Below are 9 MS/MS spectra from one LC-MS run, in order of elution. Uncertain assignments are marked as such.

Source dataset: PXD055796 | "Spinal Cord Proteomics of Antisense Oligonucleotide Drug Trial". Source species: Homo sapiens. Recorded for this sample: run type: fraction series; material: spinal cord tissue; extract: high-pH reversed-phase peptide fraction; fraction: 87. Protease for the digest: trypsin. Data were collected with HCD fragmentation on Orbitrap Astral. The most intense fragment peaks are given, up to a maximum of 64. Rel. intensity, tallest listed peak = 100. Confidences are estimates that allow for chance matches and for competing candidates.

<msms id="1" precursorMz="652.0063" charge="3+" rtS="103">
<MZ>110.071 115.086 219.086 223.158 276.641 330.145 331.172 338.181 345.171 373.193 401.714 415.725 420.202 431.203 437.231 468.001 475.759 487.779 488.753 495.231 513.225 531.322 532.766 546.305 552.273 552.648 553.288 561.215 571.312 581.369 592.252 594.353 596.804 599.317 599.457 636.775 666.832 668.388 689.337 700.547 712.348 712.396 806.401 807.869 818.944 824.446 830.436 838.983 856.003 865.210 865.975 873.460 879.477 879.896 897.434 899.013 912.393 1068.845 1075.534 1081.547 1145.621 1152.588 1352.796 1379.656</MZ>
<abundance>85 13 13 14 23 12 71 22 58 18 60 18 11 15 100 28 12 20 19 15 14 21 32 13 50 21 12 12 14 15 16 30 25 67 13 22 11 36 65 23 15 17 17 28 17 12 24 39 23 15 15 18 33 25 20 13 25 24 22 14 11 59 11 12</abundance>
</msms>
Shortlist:
* (+304.21)-SC(+57.02)HLAMAPNHAVVSR	99%
Chemical formula: C76[13C]7H137N25[15N]2O23S2
Matched intensity: 41%
Order not fixed by the main ion series: S1-C2, P8-N9, A11-R15
Fragment assignments:
immonium H	110.071
b3++	345.171
b4++	401.714
b5++	437.231
y9++	475.759
y5	531.322
y10-NH3++	532.766
b2	552.273
y6	668.388
b3	689.337
b10++	712.348
b5	873.460
y8	879.477
b7	1075.534
y10	1081.547
y11	1152.588

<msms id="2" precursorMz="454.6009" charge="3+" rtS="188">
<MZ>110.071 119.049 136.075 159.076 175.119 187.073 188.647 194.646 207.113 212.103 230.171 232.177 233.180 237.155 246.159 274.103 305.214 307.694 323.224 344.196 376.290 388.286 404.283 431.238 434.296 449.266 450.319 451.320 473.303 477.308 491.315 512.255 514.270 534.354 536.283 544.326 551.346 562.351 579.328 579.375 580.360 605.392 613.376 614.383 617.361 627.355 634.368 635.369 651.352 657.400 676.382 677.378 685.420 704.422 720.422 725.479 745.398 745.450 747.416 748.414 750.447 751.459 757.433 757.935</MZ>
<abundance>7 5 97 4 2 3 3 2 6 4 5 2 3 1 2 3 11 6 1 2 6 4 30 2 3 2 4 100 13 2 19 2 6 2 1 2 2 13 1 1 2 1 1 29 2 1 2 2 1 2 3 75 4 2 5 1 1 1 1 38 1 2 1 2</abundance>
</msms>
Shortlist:
* (+304.21)-AVSEGYK(+304.21)	60%
* something else	40%
Fragment assignments:
immonium Y	136.075
internal EG-CO	159.076
internal EG	187.073
internal SEG	274.103
cleaved tag	305.214
y2++	307.694
y1-NH3	434.296
y1	451.320
a3	534.354
b3	562.351
y2	614.383
a5	720.422
b5	748.414

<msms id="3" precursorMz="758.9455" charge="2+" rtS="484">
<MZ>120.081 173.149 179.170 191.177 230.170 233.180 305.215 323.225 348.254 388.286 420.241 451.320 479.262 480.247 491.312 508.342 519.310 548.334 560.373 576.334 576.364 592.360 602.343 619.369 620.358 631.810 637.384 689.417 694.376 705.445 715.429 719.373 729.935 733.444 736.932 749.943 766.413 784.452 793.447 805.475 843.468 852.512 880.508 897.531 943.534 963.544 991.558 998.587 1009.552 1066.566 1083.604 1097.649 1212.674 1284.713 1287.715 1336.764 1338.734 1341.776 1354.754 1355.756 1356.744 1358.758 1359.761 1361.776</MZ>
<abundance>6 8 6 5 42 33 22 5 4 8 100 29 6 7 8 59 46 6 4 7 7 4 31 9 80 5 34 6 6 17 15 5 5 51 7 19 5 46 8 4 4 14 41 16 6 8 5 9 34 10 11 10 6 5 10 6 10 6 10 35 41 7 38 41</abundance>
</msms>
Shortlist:
* (+304.21)-DVTLFEGK(+304.21)	99%
Chemical formula: C57[13C]14H115N11[15N]4O20
Matched intensity: 61%
Order not fixed by the main ion series: none
Fragment assignments:
immonium F	120.081
cleaved tag	305.215
b1	420.241
y1	451.320
a2	491.312
y2	508.342
b2	519.310
a3	592.360
b3-H2O	602.343
y3-H2O	619.369
b3	620.358
y3	637.384
a4	705.445
b4-H2O	715.429
b4	733.444
p-H2O++	749.943
y4	784.452
a5	852.512
b5	880.508
y5	897.531
y6	998.587
b6	1009.552
b7	1066.566
y7	1097.649

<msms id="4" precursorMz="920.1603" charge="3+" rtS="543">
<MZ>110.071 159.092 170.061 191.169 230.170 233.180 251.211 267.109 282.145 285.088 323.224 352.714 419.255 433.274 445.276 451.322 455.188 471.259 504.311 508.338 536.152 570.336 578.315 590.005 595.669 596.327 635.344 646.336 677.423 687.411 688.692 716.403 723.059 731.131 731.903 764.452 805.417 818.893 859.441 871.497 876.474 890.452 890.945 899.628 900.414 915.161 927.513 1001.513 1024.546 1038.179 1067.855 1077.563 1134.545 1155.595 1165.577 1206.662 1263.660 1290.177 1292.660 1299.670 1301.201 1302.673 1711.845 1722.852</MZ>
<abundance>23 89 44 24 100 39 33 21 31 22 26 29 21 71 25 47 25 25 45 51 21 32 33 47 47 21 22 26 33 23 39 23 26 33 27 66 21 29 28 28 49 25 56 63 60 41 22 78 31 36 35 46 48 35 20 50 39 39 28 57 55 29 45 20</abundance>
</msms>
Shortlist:
* (+304.21)-QATVGDINTERPGMLDFTGK(+304.21)	90%
Chemical formula: C107[13C]14H198N28[15N]4O38S
Matched intensity: 20%
Order not fixed by the main ion series: V4-D6, I7-R11, P12-L15, D16-T18
Fragment assignments:
b1	433.274
y1	451.322
b2	504.311
y2	508.338
y8-NH3++	578.315
y9++	635.344
b4-NH3	687.411
b6-NH3	859.441
y5	871.497
b6	876.474
y17++	1077.563
y8-NH3	1155.595

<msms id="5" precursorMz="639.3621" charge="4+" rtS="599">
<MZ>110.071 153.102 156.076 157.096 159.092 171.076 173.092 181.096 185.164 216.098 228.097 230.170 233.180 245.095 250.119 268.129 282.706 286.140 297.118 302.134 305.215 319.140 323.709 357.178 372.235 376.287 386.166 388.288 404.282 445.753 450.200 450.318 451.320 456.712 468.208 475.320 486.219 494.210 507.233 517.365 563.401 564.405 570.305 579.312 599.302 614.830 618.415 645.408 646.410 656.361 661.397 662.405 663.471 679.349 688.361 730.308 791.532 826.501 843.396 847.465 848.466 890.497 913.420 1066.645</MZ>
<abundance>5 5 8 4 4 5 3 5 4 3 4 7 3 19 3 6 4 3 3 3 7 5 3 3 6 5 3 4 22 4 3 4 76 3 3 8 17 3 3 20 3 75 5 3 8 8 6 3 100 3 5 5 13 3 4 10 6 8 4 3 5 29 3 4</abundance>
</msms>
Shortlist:
* (+304.21)-VLEPM(+15.99)PSTAEISTSGAVLK(+304.21)	99%
Chemical formula: C100[13C]14H194N22[15N]4O36S
Matched intensity: 71%
Order not fixed by the main ion series: P4-M5, P6-I11, S12-S14, G15-A16
Fragment assignments:
internal TA	173.092
internal SGA	216.098
internal PM(+15.99)	245.095
internal PST-H2O	268.129
y2++	282.706
internal PST	286.140
internal TAE	302.134
cleaved tag	305.215
internal PSTA	357.178
a1	376.287
b1	404.282
y1	451.320
internal PSTAE	486.219
b2	517.365
y2	564.405
internal PSTAEI	599.302
a3	618.415
b3	646.410
y3	663.471
y5	791.532
b5-CH4SO	826.501
b5	890.497
y8	1066.645

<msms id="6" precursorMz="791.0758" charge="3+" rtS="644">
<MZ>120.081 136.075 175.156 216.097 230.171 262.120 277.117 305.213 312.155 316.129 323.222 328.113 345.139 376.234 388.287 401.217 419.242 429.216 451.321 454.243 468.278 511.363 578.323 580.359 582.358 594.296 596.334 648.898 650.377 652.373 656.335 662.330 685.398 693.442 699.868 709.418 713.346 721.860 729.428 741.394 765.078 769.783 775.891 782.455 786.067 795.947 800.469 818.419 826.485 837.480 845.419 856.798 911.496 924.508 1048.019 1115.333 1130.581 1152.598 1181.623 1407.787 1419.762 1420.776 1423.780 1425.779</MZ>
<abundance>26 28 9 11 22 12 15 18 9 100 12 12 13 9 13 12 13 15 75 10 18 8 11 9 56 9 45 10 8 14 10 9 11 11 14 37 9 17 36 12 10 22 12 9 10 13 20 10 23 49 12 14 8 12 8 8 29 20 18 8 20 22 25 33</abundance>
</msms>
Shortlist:
* (+304.21)-YQLQSQENFEAFMK(+304.21)	99%
Chemical formula: C95[13C]14H165N21[15N]4O31S
Matched intensity: 40%
Order not fixed by the main ion series: Q6-E7, N8-E10
Fragment assignments:
immonium F	120.081
immonium Y	136.075
cleaved tag	305.213
internal SQE	345.139
y1	451.321
b1	468.278
b2-H2O	578.323
y2	582.358
b2	596.334
b3	709.418
y3	729.428
y4-H2O	782.455
y4	800.469
b4	837.480
y5-H2O	911.496
b5	924.508
b7	1181.623

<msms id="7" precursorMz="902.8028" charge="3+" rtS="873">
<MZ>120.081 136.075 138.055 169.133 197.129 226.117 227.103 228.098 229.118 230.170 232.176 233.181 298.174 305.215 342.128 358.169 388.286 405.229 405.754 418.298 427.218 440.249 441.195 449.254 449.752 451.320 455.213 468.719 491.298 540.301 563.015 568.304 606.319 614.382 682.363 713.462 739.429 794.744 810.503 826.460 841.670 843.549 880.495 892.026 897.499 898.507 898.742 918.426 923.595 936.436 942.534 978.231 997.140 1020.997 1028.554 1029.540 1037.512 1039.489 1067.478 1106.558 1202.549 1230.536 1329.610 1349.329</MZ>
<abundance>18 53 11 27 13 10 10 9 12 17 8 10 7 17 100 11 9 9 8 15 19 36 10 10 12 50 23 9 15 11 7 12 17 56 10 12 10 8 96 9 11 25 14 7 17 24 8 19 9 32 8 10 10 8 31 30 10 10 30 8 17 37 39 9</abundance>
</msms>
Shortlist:
* (+304.21)-WDGEGSMYVPEDLLPVYK(+304.21)	99%
Chemical formula: C113[13C]14H190N22[15N]4O36S
Matched intensity: 52%
Order not fixed by the main ion series: G3-S6, P10-L13, P15-V16
Fragment assignments:
immonium Y	136.075
cleaved tag	305.215
internal PED	342.128
y4++	405.754
internal VPED	441.195
y1	451.320
internal PEDL	455.213
b1	491.298
b2	606.319
y2	614.382
y4	810.503
b6-H2O	918.426
y5	923.595
b6	936.436
a7	1039.489
b7	1067.478
a8	1202.549
b8	1230.536
b9	1329.610

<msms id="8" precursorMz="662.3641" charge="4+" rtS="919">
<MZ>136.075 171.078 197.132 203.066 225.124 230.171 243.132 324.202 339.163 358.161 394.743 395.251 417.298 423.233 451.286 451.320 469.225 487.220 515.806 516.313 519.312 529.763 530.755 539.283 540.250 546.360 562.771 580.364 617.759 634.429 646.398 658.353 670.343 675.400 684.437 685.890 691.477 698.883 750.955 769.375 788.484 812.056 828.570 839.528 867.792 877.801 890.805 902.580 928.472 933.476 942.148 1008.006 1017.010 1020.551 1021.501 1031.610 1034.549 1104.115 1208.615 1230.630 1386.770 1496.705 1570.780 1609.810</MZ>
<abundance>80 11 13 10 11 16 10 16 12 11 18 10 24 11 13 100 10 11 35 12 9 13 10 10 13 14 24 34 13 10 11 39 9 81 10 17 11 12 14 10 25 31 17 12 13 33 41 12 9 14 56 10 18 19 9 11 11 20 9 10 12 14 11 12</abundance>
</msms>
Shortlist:
* (+304.21)-IQEIIEQLDVTTSEYEK(+304.21)	90%
Chemical formula: C105[13C]14H194N22[15N]4O40
Matched intensity: 28%
Order not fixed by the main ion series: I1-Q2, I5-D9, V10-Y15
Fragment assignments:
immonium Y	136.075
y1	451.320
b2	546.360
y2	580.364
b3	675.400
b4	788.484
b9	1386.770

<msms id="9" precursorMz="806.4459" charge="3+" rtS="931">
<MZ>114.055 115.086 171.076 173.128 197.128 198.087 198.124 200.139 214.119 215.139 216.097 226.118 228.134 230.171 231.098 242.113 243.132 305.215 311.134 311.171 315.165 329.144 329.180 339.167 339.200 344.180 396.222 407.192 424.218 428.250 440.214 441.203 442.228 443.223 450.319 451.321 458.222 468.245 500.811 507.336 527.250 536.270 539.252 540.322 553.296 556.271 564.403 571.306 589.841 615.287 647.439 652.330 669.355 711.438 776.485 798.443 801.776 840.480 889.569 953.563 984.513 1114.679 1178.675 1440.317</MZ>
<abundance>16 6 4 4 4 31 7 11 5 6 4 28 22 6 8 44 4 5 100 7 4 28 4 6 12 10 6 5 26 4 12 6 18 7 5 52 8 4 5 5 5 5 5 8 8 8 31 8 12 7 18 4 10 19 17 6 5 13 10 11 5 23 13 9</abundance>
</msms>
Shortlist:
* (+42.01)-AQSINITELNLPQLEM(+15.99)LK(+304.21)	99%
Chemical formula: C100[13C]7H182N24[15N]2O34S
Matched intensity: 83%
Order not fixed by the main ion series: T7-L11, P12-Q13
Fragment assignments:
b1	114.055
internal IT-H2O	197.128
internal QS-H2O	198.087
internal PQ-CO	198.124
internal IN-CO	200.139
a2	214.119
internal IT	215.139
internal QS	216.097
internal PQ	226.118
internal IN	228.134
internal TE	231.098
b2	242.113
internal EL	243.132
cleaved tag	305.215
b3-H2O	311.134
internal QSI-H2O	311.171
internal SIN	315.165
b3	329.144
internal QSI	329.180
internal LPQ	339.200
internal ITE	344.180
b4-H2O	424.218
internal SINI	428.250
b4	442.228
internal QSIN	443.223
y1	451.321
internal NITE	458.222
internal PQLE	468.245
b5	556.271
y2	564.403
y7++	589.841
y3-CH4SO	647.439
b6-NH3	652.330
b6	669.355
y3	711.438
y4-CH4SO	776.485
y4	840.480
y5-CH4SO	889.569
y5	953.563
y7-CH4SO	1114.679
y7	1178.675